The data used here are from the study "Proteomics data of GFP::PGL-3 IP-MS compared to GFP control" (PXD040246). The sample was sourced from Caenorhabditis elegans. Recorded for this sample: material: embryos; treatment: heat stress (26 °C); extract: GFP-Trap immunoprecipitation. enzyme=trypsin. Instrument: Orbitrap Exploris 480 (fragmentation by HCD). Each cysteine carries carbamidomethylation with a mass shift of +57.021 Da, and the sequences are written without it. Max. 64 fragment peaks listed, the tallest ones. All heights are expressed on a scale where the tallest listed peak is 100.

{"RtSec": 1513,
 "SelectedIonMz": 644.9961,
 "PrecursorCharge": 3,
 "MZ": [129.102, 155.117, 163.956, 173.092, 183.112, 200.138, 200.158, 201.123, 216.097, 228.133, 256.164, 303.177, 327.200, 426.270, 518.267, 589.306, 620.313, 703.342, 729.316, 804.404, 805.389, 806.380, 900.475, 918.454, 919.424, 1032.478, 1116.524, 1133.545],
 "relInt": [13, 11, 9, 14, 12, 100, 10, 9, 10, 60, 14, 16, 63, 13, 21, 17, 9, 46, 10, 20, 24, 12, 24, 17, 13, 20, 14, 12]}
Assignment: NLVVTATTTNNTNATNAGR - 99%
PTMs: none
Molecular formula: C77H133N27O31
Calculated mass: 1931.9661 Da
Precursor error: +0.2 ppm
Bonds covered: 11 of 18
Protein match: Pharyngeal muscle protein 2 (phm-2, O62203)
Residues: 915-933
Organism: Caenorhabditis elegans
Peak annotations: 303.177 = y3 +AGR, 518.267 = y5 +TN, 589.306 = y6 +A, 703.342 = y7 +N, 804.404 = y8 +T, 918.454 = y9 +N, 1032.478 = y10 +N, 1133.545 = y11 +T, 228.133 = b2 +NL, 327.200 = b3 +V, 426.270 = b4 +V, 1116.524 = y11-NH3, 200.138 = a2, 173.092 = int TA, 183.112 = int VT-H2O, 201.123 = int VT, 216.097 = int TN